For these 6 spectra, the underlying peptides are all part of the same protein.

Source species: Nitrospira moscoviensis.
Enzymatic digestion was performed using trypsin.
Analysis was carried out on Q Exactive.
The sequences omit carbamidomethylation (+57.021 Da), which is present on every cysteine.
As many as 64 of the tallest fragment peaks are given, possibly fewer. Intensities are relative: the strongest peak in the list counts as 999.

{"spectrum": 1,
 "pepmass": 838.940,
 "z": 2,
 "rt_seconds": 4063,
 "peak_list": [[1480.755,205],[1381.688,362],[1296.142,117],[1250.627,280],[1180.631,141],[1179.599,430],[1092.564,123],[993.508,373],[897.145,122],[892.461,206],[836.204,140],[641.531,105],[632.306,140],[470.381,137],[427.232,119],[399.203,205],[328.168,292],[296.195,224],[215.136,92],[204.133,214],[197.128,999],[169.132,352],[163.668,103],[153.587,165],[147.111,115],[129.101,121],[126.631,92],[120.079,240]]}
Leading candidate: VPVMASVTFIQAGSNR (high)
Labelled peaks:
y6: 632.306
y8: 892.461
y9: 993.508
y10: 1092.564
y11: 1179.599
y12: 1250.627
y13: 1381.688
y14: 1480.755
b2: 197.128
b3: 296.195
b4: 427.232
a2: 169.132
internal PVM: 328.168
internal PVMA: 399.203
Imm-F: 120.079

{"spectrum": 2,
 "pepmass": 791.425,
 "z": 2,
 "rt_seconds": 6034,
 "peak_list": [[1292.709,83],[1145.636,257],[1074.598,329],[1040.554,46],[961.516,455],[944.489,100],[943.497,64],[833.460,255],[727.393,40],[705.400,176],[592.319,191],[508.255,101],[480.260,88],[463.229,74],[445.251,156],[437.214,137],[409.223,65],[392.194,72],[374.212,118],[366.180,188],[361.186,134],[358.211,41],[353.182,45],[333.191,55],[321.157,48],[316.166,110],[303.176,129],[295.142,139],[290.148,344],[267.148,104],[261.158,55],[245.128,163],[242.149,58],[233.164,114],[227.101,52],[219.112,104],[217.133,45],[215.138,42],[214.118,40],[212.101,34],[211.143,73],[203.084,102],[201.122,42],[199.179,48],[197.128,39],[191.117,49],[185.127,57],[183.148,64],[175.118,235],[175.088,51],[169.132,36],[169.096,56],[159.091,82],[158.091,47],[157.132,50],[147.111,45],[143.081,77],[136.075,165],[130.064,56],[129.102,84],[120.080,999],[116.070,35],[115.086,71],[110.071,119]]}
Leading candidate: AAFFAIQQLFAAGAR (high)
Labelled peaks:
y1: 175.118
y3: 303.176
y4: 374.212
y5: 445.251
y6: 592.319
y7: 705.400
y8: 833.460
y9: 961.516
y10: 1074.598
y11: 1145.636
y12: 1292.709
b2: 143.081
b3: 290.148
b4: 437.214
b5: 508.255
y1-NH3: 158.091
y9-NH3: 944.489
a2: 115.086
a4: 409.223
a5: 480.260
internal AI-CO: 157.132
internal AI: 185.127
internal AF-CO: 191.117
internal AF: 219.112
internal LF-CO: 233.164
internal IQ: 242.149
internal LF: 261.158
internal FF-CO: 267.148
internal FF: 295.142
internal AFF: 366.180
Imm-F: 120.080

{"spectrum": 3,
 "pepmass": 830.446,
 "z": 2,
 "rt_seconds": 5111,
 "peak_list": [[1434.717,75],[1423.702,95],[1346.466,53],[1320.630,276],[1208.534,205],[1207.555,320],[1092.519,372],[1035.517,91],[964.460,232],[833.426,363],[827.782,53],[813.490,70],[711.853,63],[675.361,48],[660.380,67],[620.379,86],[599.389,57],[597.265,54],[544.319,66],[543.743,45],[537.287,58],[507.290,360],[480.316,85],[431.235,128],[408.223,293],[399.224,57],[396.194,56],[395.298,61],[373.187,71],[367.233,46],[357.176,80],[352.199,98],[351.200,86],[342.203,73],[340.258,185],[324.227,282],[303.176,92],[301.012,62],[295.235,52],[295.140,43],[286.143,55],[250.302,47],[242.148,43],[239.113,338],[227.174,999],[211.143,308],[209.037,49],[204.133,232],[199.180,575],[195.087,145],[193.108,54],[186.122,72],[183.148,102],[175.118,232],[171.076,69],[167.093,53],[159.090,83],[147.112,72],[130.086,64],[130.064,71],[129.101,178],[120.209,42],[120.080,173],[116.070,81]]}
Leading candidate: ILILDGAMGTMIQQR (high)
Labelled peaks:
y1: 175.118
y2: 303.176
y3: 431.235
y4: 544.319
y5: 675.361
y7: 833.426
y8: 964.460
y9: 1035.517
y10: 1092.519
y11: 1207.555
y12: 1320.630
b2: 227.174
b3: 340.258
a2: 199.180
internal IQ: 242.148
internal ILD: 342.203
internal LDGA: 357.176
internal MIQ: 373.187
internal ILDG: 399.224

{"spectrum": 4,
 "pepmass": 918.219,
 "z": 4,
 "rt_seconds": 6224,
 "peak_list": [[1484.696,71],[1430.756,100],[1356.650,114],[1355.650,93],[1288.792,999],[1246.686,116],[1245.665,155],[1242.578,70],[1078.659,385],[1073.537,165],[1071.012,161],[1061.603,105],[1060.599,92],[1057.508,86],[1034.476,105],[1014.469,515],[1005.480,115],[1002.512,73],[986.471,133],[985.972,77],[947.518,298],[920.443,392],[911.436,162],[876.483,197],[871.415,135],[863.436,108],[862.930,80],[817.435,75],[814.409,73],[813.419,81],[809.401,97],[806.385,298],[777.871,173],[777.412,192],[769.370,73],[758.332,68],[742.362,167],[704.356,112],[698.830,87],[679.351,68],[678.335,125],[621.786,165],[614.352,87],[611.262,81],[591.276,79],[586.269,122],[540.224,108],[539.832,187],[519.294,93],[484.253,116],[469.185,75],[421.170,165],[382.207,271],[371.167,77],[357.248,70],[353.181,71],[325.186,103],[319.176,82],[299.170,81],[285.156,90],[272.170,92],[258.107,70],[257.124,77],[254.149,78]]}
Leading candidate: EAMHAAFLYHAIQAGLDMGIVNAGQLAVYEQIPK (high)
Labelled peaks:
y3: 357.248
y5: 614.352
y6: 777.412
y7: 876.483
y8: 947.518
y9: 1060.599
y11: 1245.665
y13: 1430.756
b4: 469.185
b5: 540.224
b6: 611.262
b7: 758.332
b8: 871.415
b9: 1034.476
b10(2+): 586.269
b11: 1242.578
b11(2+): 621.786
b12: 1355.650
b12(2+): 678.335
b13(2+): 742.362
b14(2+): 777.871
b15(2+): 806.385
b16(2+): 862.930
b17(2+): 920.443
b18(2+): 985.972
b19(2+): 1014.469
b20(2+): 1071.012
y5-NH3(2+): 299.170
b14-NH3(2+): 769.370
b17-H2O(2+): 911.436
b19-H2O(2+): 1005.480
internal QAG: 257.124
internal EQ: 258.107
internal VNA: 285.156
internal NAGQ: 371.167
internal YEQ: 421.170
b16(2+) 13C: 863.436
b18(2+) 13C: 986.471
y9 13C: 1061.603
b12 13C: 1356.650

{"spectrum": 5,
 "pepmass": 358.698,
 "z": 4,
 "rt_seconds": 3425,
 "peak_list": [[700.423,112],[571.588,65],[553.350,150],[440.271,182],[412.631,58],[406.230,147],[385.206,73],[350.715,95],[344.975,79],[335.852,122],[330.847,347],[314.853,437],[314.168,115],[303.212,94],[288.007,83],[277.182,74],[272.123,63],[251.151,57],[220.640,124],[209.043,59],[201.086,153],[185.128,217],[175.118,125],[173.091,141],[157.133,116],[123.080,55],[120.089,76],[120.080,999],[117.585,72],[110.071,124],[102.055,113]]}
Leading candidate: LAEAFAEFLHKR (high)
Labelled peaks:
y1: 175.118
y2: 303.212
y3: 440.271
y3(2+): 220.640
y4: 553.350
y4(2+): 277.182
y5: 700.423
y5(2+): 350.715
b2: 185.128
b3: 314.168
b4: 385.206
y6-H2O(2+): 406.230
a2: 157.133
internal AE-CO: 173.091
internal AE: 201.086
internal LH: 251.151
internal AEA: 272.123
Imm-E: 102.055
Imm-H: 110.071
Imm-F: 120.080

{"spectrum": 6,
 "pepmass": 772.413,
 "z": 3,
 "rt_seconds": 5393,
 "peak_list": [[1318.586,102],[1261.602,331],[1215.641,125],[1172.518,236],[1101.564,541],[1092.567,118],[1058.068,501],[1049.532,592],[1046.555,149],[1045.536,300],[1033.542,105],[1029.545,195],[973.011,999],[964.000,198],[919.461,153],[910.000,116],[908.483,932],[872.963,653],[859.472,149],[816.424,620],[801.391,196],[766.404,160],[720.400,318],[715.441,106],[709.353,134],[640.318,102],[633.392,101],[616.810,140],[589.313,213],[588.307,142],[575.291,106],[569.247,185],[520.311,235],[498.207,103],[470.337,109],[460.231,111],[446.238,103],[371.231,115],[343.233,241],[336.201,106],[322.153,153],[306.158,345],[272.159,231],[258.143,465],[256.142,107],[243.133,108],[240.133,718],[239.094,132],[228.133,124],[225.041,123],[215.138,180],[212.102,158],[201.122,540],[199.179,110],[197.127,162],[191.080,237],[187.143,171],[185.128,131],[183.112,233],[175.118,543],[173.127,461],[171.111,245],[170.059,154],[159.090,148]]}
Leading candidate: LSGLEALTIRPDSNFINIGER (high)
Labelled peaks:
y1: 175.118
y5: 588.307
y9: 1049.532
y11: 1261.602
y12(2+): 709.353
y14(2+): 816.424
y15(2+): 872.963
y16(2+): 908.483
y17(2+): 973.011
y18(2+): 1029.545
y20(2+): 1101.564
b2: 201.122
b3: 258.143
y17-H2O(2+): 964.000
y20-H2O(2+): 1092.567
b2-H2O: 183.112
b3-H2O: 240.133
a2: 173.127
precursor-H2O(3+): 766.404
internal GL: 171.111
internal AL: 185.128
internal LT-CO: 187.143
internal LT-H2O: 197.127
internal LT: 215.138
internal IN: 228.133
internal LE: 243.133

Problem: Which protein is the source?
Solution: Methionine synthase (metH, A0A0K2GCU2).

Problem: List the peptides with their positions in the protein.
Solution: ILILDGAMGTMIQQR (17-31), AAFFAIQQLFAAGAR (192-206), VPVMASVTFIQAGSNR (208-223), LSGLEALTIRPDSNFINIGER (346-366), EAMHAAFLYHAIQAGLDMGIVNAGQLAVYEQIPK (581-614), LAEAFAEFLHKR (1100-1111).

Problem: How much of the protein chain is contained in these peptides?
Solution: 113 of 1232 residues covered (9%).